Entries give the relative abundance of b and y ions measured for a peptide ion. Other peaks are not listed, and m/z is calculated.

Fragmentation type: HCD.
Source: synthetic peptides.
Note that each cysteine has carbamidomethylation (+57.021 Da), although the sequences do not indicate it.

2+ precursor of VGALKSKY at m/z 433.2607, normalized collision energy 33
157.097 59 b2
182.081 40 y1
228.134 36 b3
263.155 2 y4++
310.176 18 y2
319.697 13 y5++
341.218 7 b4
342.724 2 b7++
355.216 22 y6++
383.727 81 y7++
397.208 35 y3
469.313 3 b5
525.303 54 y4
556.345 8 b6
638.387 30 y5
684.440 5 b7
709.424 25 y6
766.446 100 y7

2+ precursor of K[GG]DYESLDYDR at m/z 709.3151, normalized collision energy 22
175.119 14 y1
290.146 12 y2
358.172 56 b2
453.209 30 y3
521.235 27 b3
568.236 37 y4
650.278 31 b4
681.320 43 y5
737.310 13 b5
768.352 64 y6
850.394 20 b6
897.395 41 y7
965.421 22 b7
1060.458 100 y8
1128.484 6 b8
1175.485 24 y9
1243.511 13 b9

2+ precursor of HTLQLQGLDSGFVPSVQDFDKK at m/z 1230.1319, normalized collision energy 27
147.113 4 y1
239.114 7 b2
275.208 33 y2
352.198 7 b3
390.235 7 y3
480.257 16 b4
537.303 23 y4
593.341 18 b5
652.330 11 y5
721.399 25 b6
778.421 5 b7
780.389 12 y6
891.505 12 b8
1006.532 40 b9
1054.537 5 y19++
1063.542 100 y9
1093.564 7 b10
1111.079 12 y20++
1150.585 11 b11
1161.602 12 y21++
1162.610 21 y10
1297.654 19 b12
1309.679 9 y11
1366.700 11 y12
1396.722 74 b13
1453.732 33 y13
1738.865 18 y16
1922.961 7 b18

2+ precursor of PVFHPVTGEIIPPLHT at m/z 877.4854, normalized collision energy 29
197.128 7 b2
257.124 22 y2
344.197 8 b3
370.208 1 y3
467.261 8 y4
481.256 30 b4
482.748 2 b9++
539.290 3 b10++
564.314 100 y5
578.309 2 b5
595.832 2 b11++
637.361 2 y12++
644.358 2 b12++
677.398 8 y6
705.891 8 y13++
778.425 3 b7
779.425 3 y14++
790.482 1 y7
817.956 9 b15++
964.489 8 b9
976.546 1 y9
1077.594 21 y10
1176.662 2 y11
1190.657 49 b11
1273.715 27 y12
1287.710 2 b12
1410.774 2 y13
1497.846 8 b14

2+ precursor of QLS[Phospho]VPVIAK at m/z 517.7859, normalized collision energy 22
147.113 7 y1
218.150 17 y2
242.150 8 b2
264.181 1 y5++
331.234 10 y3
397.215 1 y7++
409.148 2 b3
430.302 2 y4
453.757 2 y8++
527.355 100 y5
626.424 6 y6
704.338 1 b6
793.422 18 y7
906.506 2 y8

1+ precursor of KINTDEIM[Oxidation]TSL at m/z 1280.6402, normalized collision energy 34
219.134 3 y2
242.186 7 b2
320.182 3 y3
356.229 19 b3
457.277 17 b4
467.217 10 y4
572.304 82 b5
580.301 3 y5
701.346 75 b6
814.430 100 b7
961.466 18 b8
1062.514 12 b9
1149.546 8 b10

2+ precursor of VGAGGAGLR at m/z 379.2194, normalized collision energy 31
157.097 28 b2
175.119 11 y1
228.134 2 b3
345.224 6 y3
416.262 5 y4
473.283 18 y5
530.305 49 y6
601.342 32 y7
658.363 100 y8

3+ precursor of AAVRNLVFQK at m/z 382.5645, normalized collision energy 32
143.081 48 b2
147.113 72 y1
211.624 5 y3++
242.150 4 b3
256.651 4 b5++
261.158 4 y4++
275.171 37 y2
398.251 27 b4
422.240 100 y3
452.772 6 y7++
502.306 47 y8++
512.294 94 b5
521.308 29 y4
537.825 37 y9++
625.378 78 b6
724.446 9 b7
748.435 6 y6